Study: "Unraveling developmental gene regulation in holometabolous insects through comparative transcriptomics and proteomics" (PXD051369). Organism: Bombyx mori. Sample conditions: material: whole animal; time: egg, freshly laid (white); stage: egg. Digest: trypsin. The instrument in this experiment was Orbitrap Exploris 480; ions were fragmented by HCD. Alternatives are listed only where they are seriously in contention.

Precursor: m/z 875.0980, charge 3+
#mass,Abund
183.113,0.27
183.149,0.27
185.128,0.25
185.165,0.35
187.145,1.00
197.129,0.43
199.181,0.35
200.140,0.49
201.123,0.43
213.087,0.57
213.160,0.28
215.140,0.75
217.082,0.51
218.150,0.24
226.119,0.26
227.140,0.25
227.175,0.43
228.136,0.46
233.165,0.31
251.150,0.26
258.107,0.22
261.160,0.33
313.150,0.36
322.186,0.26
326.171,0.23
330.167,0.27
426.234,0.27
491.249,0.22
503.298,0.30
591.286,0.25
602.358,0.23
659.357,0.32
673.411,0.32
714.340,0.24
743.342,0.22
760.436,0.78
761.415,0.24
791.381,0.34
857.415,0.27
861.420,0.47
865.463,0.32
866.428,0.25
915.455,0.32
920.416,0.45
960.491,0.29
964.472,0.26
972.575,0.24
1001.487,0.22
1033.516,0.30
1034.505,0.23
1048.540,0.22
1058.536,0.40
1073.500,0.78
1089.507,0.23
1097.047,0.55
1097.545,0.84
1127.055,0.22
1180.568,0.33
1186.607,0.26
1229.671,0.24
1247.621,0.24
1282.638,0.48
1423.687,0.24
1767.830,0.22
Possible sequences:
* ITDTPTNIMNVDKFIEEAC(cam)NVAK 99%
Elemental formula: C112H183N29O39S2; Monoisotopic mass: 2622.2669 Da; Mass error: +2.0 ppm; Intensity explained: 35%; Bond coverage: 11 of 22; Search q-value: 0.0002; Residues the ladder does not order: I1-T2, P5-I8, M9-V11, D12-K13, E17-A18, C19-V21, A22-K23
Assigned peaks: 187.145 = a2; 197.129 = b2-18; 200.140 = y2-18; 201.123 = y2-17; 215.140 = b2; 218.150 = y2; 313.150 = internal-PTN; 330.167 = b3; 426.234 = internal-PTNI; 591.286 = y5; 791.381 = y7; 920.416 = y8; 1033.516 = y9; 1097.047 = y19^2; 1097.545 = y19^2 13C; 1180.568 = y10; 1423.687 = y12; 1767.830 = y15